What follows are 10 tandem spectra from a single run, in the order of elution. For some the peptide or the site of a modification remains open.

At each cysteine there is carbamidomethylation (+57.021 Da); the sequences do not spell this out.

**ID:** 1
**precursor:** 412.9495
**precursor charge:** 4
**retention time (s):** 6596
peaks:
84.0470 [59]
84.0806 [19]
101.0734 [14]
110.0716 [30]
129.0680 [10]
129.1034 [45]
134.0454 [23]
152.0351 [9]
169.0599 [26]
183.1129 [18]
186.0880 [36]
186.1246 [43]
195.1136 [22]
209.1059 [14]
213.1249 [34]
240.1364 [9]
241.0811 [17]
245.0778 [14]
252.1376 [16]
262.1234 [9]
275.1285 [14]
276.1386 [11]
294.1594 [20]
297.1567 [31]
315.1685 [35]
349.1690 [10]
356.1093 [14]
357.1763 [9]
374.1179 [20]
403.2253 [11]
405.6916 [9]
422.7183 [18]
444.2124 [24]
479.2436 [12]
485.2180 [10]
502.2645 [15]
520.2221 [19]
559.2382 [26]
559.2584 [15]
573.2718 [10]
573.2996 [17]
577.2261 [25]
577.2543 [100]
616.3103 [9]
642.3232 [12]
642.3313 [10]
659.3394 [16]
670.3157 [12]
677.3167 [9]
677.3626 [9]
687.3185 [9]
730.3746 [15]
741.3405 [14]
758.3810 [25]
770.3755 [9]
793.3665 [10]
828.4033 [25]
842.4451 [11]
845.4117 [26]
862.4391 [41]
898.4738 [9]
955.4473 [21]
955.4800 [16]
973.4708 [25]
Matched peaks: none made
Hits: no peptide assigned

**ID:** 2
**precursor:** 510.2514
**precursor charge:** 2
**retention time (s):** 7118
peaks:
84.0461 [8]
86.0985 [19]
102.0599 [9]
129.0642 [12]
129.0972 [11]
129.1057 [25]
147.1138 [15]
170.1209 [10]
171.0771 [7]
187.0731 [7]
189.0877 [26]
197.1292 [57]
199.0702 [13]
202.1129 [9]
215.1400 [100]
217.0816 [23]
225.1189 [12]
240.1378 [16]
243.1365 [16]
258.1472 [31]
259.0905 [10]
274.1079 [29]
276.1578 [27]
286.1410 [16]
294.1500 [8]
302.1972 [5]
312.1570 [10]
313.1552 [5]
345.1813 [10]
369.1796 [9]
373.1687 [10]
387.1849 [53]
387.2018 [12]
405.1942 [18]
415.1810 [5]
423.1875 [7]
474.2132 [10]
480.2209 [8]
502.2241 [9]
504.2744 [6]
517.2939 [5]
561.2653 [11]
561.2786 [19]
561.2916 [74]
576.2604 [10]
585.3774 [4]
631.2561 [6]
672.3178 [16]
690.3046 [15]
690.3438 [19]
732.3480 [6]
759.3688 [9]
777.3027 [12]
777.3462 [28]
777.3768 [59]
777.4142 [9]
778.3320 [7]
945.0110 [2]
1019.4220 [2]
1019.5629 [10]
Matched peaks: 147.11 (y(1) +K), 276.16 (y(2) +E), 405.19 (y(3) +E), 504.27 (y(4) +V), 561.29 (y(5) +G), 690.34 (y(6) +E), 777.38 (y(7) +S), 243.14 (b(2) +EI), 129.11 (y(1)-H2O), 258.15 (y(2)-H2O), 387.18 (y(3)-H2O), 672.32 (y(6)-H2O), 759.37 (y(7)-H2O), 225.12 (b(2)-H2O), 312.16 (b(3)-H2O), 102.06 (a(1)), 215.14 (a(2)), 187.07 (int(EG)), 189.09 (int(SE-CO)), 199.07 (int(SE-H2O)), 217.08 (int(SE)), 259.09 (int(EE)), 274.11 (int(SEG)), 286.14 (int(EGV)), 415.18 (int(EGVE)), 84.05 (immonium E-H2O), 86.10 (immonium L/I)
Hits:
#1 EISEGVEEK [firm]

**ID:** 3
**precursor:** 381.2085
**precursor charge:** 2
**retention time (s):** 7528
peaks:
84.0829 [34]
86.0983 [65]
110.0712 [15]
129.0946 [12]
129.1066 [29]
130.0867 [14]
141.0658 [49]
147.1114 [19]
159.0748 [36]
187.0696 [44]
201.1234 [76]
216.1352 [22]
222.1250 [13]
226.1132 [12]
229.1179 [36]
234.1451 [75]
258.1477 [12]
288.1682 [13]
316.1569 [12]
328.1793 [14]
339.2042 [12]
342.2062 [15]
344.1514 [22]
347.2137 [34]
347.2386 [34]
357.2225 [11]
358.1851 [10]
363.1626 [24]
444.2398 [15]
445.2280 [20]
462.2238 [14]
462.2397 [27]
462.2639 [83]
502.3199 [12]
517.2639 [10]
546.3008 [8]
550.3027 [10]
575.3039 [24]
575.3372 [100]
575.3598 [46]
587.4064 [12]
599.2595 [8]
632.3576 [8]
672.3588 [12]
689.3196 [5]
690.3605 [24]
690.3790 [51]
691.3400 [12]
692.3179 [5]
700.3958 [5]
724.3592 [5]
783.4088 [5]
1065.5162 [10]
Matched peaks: 147.11 (y(1) +K), 234.15 (y(2) +S), 347.24 (y(3) +L), 462.26 (y(4) +D), 575.34 (y(5) +I), 288.17 (y(5) 2+), 690.36 (y(6) +D), 187.07 (b(2) +AD), 130.09 (y(1)-NH3), 216.14 (y(2)-H2O), 444.24 (y(4)-H2O), 445.23 (y(4)-NH3), 672.36 (y(6)-H2O), 159.07 (a(2)), 201.12 (int(LS)), 229.12 (int(DI)), 84.08 (immonium K-NH3), 86.10 (immonium L/I)
Hits:
#1 ADIDLSK [good]

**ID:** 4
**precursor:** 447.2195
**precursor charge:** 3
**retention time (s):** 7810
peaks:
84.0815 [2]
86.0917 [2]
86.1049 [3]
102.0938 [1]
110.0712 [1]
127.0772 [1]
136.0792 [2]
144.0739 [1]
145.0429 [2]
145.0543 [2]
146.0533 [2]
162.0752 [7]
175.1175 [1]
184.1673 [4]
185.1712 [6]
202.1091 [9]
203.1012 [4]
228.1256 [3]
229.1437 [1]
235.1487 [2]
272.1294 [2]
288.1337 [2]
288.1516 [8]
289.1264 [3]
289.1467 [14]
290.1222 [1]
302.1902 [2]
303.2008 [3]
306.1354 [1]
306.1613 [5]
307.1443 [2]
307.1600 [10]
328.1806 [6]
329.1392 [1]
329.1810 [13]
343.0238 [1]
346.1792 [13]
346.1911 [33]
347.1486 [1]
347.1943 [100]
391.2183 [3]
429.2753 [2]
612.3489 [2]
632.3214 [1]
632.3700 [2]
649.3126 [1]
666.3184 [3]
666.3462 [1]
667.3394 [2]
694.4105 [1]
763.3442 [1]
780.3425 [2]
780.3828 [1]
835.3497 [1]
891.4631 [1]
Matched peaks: none made
Hits: unidentified

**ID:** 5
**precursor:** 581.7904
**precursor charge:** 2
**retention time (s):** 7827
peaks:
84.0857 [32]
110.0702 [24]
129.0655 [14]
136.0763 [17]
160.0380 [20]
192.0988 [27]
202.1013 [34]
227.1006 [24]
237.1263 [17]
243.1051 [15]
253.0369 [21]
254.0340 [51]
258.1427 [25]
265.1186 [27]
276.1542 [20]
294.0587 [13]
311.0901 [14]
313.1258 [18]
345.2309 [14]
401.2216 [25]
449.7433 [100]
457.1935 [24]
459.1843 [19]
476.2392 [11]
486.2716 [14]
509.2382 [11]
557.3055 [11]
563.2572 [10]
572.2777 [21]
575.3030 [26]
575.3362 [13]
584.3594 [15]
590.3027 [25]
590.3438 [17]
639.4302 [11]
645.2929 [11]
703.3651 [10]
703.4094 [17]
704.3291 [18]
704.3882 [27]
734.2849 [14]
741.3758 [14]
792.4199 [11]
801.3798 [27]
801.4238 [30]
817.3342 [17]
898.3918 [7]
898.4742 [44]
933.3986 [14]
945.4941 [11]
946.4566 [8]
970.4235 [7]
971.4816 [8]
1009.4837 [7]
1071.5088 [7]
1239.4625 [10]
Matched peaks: 345.23 (y(3) +VAR), 575.34 (y(5) +TE), 704.39 (y(6) +E), 801.42 (y(7) +P), 401.22 (y(7) 2+), 898.47 (y(8) +P), 449.74 (y(8) 2+), 265.12 (b(2) +YT), 557.31 (y(5)-H2O), 237.13 (a(2)), 457.19 (int(PETE)), 136.08 (immonium Y)
Hits:
#1 YTPPETEVAR [fair]

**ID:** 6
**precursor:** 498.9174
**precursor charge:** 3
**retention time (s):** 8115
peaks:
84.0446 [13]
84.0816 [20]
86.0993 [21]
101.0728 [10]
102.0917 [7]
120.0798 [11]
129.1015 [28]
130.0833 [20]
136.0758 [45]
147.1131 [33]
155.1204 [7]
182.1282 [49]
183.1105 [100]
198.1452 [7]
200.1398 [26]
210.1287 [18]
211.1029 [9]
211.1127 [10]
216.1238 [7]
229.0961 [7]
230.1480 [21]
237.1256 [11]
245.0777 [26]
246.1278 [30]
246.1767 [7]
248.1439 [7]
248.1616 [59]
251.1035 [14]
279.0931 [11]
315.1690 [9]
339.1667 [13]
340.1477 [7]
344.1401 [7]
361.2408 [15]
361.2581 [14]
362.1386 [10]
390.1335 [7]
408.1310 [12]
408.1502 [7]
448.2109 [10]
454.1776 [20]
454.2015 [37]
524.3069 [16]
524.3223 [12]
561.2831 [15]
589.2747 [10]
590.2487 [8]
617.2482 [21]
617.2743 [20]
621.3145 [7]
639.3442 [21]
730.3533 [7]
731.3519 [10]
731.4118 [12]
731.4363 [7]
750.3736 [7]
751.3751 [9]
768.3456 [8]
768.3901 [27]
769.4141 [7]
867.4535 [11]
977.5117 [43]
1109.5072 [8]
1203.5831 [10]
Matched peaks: none made
Hits: no reliable match

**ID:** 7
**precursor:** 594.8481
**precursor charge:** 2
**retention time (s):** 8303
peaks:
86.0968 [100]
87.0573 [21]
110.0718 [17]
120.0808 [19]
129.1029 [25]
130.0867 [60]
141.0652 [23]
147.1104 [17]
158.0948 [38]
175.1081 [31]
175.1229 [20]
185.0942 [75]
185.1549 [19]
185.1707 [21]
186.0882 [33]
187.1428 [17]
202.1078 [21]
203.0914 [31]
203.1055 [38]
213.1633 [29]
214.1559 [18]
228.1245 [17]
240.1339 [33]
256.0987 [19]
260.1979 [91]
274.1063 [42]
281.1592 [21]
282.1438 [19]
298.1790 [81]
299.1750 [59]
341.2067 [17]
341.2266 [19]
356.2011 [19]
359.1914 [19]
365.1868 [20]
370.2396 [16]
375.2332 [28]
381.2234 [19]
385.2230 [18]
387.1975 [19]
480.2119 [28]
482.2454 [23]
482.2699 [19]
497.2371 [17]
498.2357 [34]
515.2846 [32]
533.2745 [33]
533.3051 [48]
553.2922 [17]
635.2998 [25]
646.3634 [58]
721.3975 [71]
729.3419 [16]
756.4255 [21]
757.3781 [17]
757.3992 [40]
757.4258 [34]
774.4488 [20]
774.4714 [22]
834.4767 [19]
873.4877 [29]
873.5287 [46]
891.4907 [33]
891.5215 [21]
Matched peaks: 147.11 (y(1) +K), 260.20 (y(2) +L), 375.23 (y(3) +D), 533.31 (y(5) +GT), 646.36 (y(6) +I), 774.45 (y(7) +Q), 873.49 (y(8) +V), 203.11 (b(2) +TT), 129.10 (y(1)-H2O), 130.09 (y(1)-NH3), 515.28 (y(5)-H2O), 756.43 (y(7)-H2O), 757.40 (y(7)-NH3), 185.09 (b(2)-H2O), 298.18 (b(3)-H2O), 175.11 (a(2)), 256.10 (int(GTD-H2O)), 274.11 (int(GTD)), 299.18 (int(QIG)), 341.23 (int(LVQ)), 387.20 (int(IGTD)), 86.10 (immonium L/I)
Hits:
#1 TTLVQIGTDLK [firm]

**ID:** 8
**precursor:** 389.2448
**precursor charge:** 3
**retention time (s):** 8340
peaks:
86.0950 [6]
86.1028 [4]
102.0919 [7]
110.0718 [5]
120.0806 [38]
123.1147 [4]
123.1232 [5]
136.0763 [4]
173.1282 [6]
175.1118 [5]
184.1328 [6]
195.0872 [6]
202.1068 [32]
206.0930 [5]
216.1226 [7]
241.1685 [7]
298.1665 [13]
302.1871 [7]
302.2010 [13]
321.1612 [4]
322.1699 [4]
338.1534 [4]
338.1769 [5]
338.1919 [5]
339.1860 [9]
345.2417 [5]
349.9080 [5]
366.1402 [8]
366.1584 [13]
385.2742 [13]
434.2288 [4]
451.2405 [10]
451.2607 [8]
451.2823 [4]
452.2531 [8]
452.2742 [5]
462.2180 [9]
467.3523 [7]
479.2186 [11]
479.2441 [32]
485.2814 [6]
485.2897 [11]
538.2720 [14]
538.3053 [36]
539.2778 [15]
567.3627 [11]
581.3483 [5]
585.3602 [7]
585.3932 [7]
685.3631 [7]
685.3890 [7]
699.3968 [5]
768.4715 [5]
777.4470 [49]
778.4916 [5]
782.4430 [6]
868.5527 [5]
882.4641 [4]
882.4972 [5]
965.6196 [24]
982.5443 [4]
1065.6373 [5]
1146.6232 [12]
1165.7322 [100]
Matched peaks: none made
Hits: unidentified

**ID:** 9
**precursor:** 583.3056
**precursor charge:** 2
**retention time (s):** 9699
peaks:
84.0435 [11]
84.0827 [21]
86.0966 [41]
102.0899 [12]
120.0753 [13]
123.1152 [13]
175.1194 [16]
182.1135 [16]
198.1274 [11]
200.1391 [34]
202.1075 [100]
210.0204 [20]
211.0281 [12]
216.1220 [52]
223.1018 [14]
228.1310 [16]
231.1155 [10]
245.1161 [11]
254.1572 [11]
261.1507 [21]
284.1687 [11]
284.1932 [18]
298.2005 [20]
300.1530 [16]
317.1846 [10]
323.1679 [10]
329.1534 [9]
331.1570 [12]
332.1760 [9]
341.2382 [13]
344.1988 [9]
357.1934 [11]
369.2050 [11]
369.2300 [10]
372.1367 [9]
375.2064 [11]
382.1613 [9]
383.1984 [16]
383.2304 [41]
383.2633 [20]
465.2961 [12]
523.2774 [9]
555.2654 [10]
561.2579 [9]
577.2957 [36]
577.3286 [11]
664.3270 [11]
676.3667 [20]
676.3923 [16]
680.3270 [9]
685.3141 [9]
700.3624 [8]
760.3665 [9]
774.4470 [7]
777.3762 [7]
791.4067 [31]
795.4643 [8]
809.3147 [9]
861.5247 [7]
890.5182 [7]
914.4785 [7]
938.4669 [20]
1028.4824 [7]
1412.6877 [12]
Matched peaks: none made
Hits: not identified

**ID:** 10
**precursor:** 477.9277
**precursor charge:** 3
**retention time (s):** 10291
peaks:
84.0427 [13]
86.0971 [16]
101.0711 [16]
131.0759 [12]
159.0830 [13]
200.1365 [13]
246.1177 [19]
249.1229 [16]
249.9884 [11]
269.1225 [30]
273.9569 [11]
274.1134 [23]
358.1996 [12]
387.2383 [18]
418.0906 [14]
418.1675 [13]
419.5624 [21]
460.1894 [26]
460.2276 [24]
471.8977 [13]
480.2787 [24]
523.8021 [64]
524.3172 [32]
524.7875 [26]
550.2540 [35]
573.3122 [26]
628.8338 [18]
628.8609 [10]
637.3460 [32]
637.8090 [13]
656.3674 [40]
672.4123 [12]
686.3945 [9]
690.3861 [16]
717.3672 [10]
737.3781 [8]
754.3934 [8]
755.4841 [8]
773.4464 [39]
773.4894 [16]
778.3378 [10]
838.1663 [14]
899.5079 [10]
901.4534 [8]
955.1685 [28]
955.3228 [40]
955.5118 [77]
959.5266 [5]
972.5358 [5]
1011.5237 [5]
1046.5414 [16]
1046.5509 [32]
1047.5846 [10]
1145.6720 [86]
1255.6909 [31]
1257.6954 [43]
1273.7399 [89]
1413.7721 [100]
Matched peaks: 773.45 (y(7)), 387.24 (y(7) 2+), 959.53 (y(8) +W), 480.28 (y(8) 2+), 1046.55 (y(9) +S), 523.80 (y(9) 2+), 1145.67 (y(10) +V), 573.31 (y(10) 2+), 1273.74 (y(11) +Q), 637.35 (y(11) 2+), 1255.69 (y(11)-H2O), 628.83 (y(11)-NH3 2+), 269.12 (b(3)-H2O), 84.04 (immonium Q-NH3), 86.10 (immonium L/I), 101.07 (immonium Q)
Hits:
#1 GTQVSWSNLRGVK [tentative]

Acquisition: The analysed material came from Xenopus laevis. Proteome analysis of blastocoel fluid from Xenopus laevis embryos to identify secreted proteins, using sensitive nanoLC-MS/MS with miniaturized spray columns. NanoLC-MS/MS with miniaturized spray columns on Orbitrap Fusion Lumos, TripleTOF 5600 or Q Exactive. Protein cleavage by trypsin.